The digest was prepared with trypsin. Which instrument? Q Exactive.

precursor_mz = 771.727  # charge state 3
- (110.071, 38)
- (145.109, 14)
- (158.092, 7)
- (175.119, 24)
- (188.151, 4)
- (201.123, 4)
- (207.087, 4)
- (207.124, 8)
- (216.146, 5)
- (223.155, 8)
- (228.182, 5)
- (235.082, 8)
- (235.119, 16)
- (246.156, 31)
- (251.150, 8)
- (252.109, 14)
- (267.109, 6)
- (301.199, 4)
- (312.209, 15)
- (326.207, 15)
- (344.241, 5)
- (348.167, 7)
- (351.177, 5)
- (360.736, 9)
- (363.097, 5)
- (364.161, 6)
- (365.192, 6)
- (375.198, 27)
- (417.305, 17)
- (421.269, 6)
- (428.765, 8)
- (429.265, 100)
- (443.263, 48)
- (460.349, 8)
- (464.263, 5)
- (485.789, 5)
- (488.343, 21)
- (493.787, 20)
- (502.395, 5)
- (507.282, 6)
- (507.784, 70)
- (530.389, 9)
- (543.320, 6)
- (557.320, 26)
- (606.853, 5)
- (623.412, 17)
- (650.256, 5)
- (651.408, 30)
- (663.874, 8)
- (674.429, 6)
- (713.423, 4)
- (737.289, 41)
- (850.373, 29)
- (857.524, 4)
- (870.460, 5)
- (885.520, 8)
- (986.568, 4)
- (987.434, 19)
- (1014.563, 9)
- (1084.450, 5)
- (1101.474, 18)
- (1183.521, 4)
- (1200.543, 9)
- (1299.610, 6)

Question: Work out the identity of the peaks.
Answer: 175.119 (y1 +R), 246.156 (y2 +A), 375.198 (y3 +E), 650.256 (y5 +C[Carbamidomethyl]D), 737.289 (y6 +S), 850.373 (y7 +L), 987.434 (y8 +H), 1101.474 (y9 +N), 1200.543 (y10 +V), 1299.610 (y11 +V), 216.146 (b1 +[iTRAQ4plex]-A), 488.343 (b2 +K[iTRAQ4plex]), 651.408 (b3 +Y), 326.207 (b3++), 885.520 (b5 +PH), 443.263 (b5++), 1014.563 (b6 +E), 507.784 (b6++), 557.320 (b7++ +V), 606.853 (b8++ +V), 663.874 (b9++ +N), 158.092 (y1-NH3), 1084.450 (y9-NH3), 1183.521 (y10-NH3), 188.151 (a1), 460.349 (a2), 623.412 (a3), 857.524 (a5), 986.568 (a6), 201.123 (internal LS), 207.124 (internal PH-CO), 223.155 (internal HL-CO), 235.119 (internal PH), 251.150 (internal HL), 252.109 (internal NH), 267.109 (internal HE), 351.177 (internal VNH), 363.097 (internal SC[Carbamidomethyl]D), 364.161 (internal PHE), 365.192 (internal NHL), 464.263 (internal VNHL), 110.071 (H immonium), 145.109 (intact tag)

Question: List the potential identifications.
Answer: [iTRAQ4plex]-AK[iTRAQ4plex]YPHEVVNHLSC[Carbamidomethyl]DEAR
Confidence: confident

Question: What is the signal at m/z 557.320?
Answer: Ion: b7++. m/z: 557.320. Corresponds to the first 7 residues (AKYPHEV), charge 2+.

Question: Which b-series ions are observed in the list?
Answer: b1, b2, b3, b5, b6, b7, b8 and b9.

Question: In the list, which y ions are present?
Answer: y1, y2, y3, y5, y6, y7, y8, y9, y10 and y11.

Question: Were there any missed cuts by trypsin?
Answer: 1, namely after K2.